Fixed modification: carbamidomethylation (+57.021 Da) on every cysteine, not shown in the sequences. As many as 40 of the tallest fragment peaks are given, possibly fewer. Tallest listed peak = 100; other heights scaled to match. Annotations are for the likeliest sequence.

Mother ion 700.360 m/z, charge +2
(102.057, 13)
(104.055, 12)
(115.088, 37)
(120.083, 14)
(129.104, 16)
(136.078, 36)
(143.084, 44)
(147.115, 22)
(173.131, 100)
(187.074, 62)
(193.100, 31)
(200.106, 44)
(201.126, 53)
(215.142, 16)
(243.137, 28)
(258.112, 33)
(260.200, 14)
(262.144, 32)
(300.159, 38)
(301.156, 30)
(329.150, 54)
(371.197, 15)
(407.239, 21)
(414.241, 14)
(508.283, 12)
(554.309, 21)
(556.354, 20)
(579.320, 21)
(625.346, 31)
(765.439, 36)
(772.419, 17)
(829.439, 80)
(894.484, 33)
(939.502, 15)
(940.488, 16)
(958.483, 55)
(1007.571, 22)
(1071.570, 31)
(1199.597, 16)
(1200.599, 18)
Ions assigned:
y(1) +K	147.115
y(2) +L	260.200
y(3) +M[Oxidation]	407.239
y(4) +F	554.309
y(5) +A	625.346
y(6) +F	772.419
y(7) +G	829.439
y(8) +E	958.483
y(9) +L	1071.570
b(2) +AA	143.084
b(3) +G	200.106
b(4) +E	329.150
y(1)-H2O	129.104
y(7)-CH4SO	765.439
y(8)-CH4SO	894.484
y(9)-CH4SO	1007.571
a(2)	115.088
a(4)	301.156
int GE	187.074
int EL-CO	215.142
int EL	243.137
int AGE	258.112
int GEL	300.159
int AGEL	371.197
immonium E	102.057
immonium M	104.055
immonium F	120.083
Candidate peptides:
- AAGELEGFAFM[Oxidation]LK [almost certain]
Modified residues: oxidation on M11 | Formula: C64H98N14O19S | Calculated mass: 1398.6853 Da | Matched intensity: 69% | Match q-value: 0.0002 | Source protein: ATP-dependent DNA helicase (pcrA, A0AAW9K382) | Location: 456-468 | Organism: Carnobacterium maltaromaticum | Observed mass: 1398.705 Da | Order not fixed by the main ion series: none

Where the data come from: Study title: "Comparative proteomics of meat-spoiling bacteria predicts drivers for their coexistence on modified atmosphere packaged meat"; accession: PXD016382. Sample details: material: bacterial cells; medium: meat simulation medium; time: exponential growth phase. Proteins were digested with trypsin. The mass spectrometer used was Q Exactive HF-X, with HCD as the fragmentation method.